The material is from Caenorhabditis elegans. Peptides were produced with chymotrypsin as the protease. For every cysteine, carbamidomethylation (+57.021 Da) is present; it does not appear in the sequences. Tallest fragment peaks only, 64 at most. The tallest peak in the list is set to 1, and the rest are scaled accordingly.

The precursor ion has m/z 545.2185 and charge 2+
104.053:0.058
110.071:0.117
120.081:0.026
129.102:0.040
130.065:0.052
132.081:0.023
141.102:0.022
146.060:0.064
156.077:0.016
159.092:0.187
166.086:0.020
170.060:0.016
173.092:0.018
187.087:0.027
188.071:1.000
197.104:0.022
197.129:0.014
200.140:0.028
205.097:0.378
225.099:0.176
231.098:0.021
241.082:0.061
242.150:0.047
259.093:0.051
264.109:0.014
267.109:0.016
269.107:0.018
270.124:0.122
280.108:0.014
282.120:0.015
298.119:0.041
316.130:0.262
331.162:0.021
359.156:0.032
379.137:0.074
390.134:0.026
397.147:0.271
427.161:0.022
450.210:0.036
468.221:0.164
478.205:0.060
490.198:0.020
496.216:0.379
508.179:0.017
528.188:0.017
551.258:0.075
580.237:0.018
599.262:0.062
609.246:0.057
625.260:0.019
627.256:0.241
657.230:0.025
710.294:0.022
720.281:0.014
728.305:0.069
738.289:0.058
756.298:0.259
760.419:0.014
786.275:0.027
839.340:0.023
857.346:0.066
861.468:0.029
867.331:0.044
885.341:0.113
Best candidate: HSGDVMEEW [firm]
Modified residues: none
Formula: C46H64N12O17S
Calculated mass: 1088.4233 Da
Precursor error: -0.8 ppm
Intensity explained: 63%
Bond coverage: 7 of 8
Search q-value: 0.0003
From protein: NADH dehydrogenase [ubiquinone] 1 alpha subcomplex subunit 10, mitochondrial (nuo-4, Q21233)
Protein's organism: Caenorhabditis elegans
Annotated peaks:
205.10	y1
225.10	b2
282.12	b3
397.15	b4
496.22	b5
627.26	b6
756.30	b7
885.34	b8
187.09	y1-H2O
316.13	y2-H2O
264.11	b3-H2O
379.14	b4-H2O
478.21	b5-H2O
609.25	b6-H2O
738.29	b7-H2O
867.33	b8-H2O
197.10	a2
468.22	a5
599.26	a6
728.31	a7
857.35	a8
231.10	internal EE-CO
241.08	internal EE-H2O
259.09	internal EE
359.16	internal SGDV
390.13	internal MEE
104.05	imm(M)
110.07	imm(H)
159.09	imm(W)